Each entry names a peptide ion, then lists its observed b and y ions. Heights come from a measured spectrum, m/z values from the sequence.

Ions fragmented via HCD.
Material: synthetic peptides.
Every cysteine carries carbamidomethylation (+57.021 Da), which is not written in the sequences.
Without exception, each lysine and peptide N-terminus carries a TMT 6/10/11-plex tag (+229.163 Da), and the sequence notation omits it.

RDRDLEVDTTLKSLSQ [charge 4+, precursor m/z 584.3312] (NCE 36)
147.076 0.59 <y1>
234.108 0.85 <y2>
329.203 0.07 <b3^2>
338.856 0.04 <b6^3>
347.193 0.02 <y3>
386.271 0.11 <b1>
386.717 0.22 <b4^2>
410.221 0.20 <b8^3>
434.225 0.03 <y4>
443.904 0.05 <b9^3>
477.586 0.04 <b10^3>
501.298 0.09 <b2>
507.780 0.10 <b6^2>
515.281 0.02 <b11^3>
557.314 0.05 <b7^2>
614.828 0.77 <b8^2>
634.367 0.95 <b12^3>
663.377 1.00 <b13^3>
665.352 0.14 <b9^2>
701.072 0.51 <b14^3>
715.875 0.15 <b10^2>
730.083 0.27 <b15^3>
772.426 0.08 <b4>
791.482 0.12 <y5>
904.567 0.03 <y6>

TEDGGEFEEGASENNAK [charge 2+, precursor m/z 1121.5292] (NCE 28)
331.218 0.08 <b1>
376.276 0.27 <y1>
447.313 0.14 <y2>
460.260 0.15 <b2>
561.356 0.08 <y3>
575.287 1.00 <b3>
632.309 0.05 <b4>
675.399 0.19 <y4>
689.330 0.05 <b5>
818.373 0.18 <b6>
891.473 0.14 <y6>
965.441 0.06 <b7>
1019.532 0.32 <y8>
1094.484 0.22 <b8>
1148.574 0.19 <y9>
1223.526 0.26 <b9>
1277.617 0.09 <y10>
1351.585 0.06 <b11>
1424.686 0.07 <y11>
1567.660 0.06 <b13>
1667.771 0.35 <y14>

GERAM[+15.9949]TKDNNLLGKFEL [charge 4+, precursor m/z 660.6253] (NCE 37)
132.102 0.05 <y1>
286.671 0.10 <b3^2>
416.234 0.05 <b2>
455.252 0.86 <b8^3>
493.266 0.10 <b9^3>
531.280 0.33 <b10^3>
568.975 0.52 <b11^3>
572.335 0.05 <b3>
606.670 0.43 <b12^3>
625.677 0.10 <b13^3>
682.374 0.05 <b8^2>
765.471 0.10 <y4>
785.103 0.10 <y16^3>
796.417 0.10 <b10^2>
822.492 1.00 <y5>
875.019 0.19 <y11^2>
935.576 0.43 <y6>
1048.660 0.05 <y7>
1276.746 0.19 <y9>

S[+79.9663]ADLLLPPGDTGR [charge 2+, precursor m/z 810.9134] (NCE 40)
175.119 0.26 <y1>
232.140 0.05 <y2>
333.188 1.00 <y3>
350.175 0.01 <y7^2>
397.169 0.11 <b1>
448.215 0.04 <y4>
468.206 0.02 <b2>
505.237 0.03 <y5>
583.233 0.19 <b3>
602.289 0.11 <y6>
696.317 0.12 <b4>
699.342 0.65 <y7>
809.401 0.11 <b5>
812.426 0.14 <y8>
922.485 0.05 <b6>
925.510 0.07 <y9>
1038.594 0.22 <y10>
1153.621 0.04 <y11>
1224.658 0.04 <y12>

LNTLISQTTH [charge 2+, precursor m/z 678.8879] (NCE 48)
156.077 1.00 <y1>
257.124 0.09 <y2>
343.254 0.17 <b1>
358.172 0.02 <y3>
457.297 0.31 <b2>
558.345 0.69 <b3>
671.429 0.48 <b4>
784.513 0.12 <b5>
871.545 0.05 <b6>

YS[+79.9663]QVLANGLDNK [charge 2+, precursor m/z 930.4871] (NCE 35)
376.276 0.57 <y1>
393.234 0.49 <b1>
490.319 1.00 <y2>
560.232 0.07 <b2>
605.346 0.22 <y3>
718.430 0.07 <y4>
775.451 0.28 <y5>
787.359 0.16 <b4>
889.494 0.31 <y6>
900.443 0.13 <b5>
960.531 0.37 <y7>
971.480 0.12 <b6>
1073.615 0.38 <y8>
1172.684 0.09 <y9>
1300.742 0.09 <y10>